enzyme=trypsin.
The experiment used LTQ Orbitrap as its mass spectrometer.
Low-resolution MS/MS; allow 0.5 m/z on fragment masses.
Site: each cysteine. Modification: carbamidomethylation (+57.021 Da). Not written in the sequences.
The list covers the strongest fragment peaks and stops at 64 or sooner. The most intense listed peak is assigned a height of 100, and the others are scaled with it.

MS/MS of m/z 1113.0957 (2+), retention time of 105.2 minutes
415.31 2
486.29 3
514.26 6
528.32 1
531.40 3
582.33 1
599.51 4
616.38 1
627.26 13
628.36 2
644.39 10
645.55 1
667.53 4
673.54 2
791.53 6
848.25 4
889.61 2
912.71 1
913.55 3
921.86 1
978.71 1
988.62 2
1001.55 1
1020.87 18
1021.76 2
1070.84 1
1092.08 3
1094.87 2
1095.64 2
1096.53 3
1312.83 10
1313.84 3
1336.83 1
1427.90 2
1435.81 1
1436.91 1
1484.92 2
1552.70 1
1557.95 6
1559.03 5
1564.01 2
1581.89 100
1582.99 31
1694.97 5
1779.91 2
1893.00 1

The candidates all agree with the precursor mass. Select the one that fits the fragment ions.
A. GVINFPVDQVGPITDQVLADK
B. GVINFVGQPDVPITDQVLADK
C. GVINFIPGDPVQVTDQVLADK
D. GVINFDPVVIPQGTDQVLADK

Choice C, GVINFIPGDPVQVTDQVLADK.

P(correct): 99%
Peak labels:
* 514.26 = b_5-NH3+
* 531.40 = b_5+
* 599.51 = y_11-H2O++
* 627.26 = b_6-NH3+
* 628.36 = b_6-NH3+ isotope
* 644.39 = b_6+
* 645.55 = b_6+ isotope
* 673.54 = y_6+
* 791.53 = y_15++
* 848.25 = y_16++
* 889.61 = y_8+
* 913.55 = b_9+
* 988.62 = y_9+
* 1312.83 = y_12+
* 1313.84 = y_12+ isotope
* 1336.83 = b_13+
* 1427.90 = y_13+
* 1581.89 = y_15+
* 1582.99 = y_15+ isotope
* 1694.97 = y_16+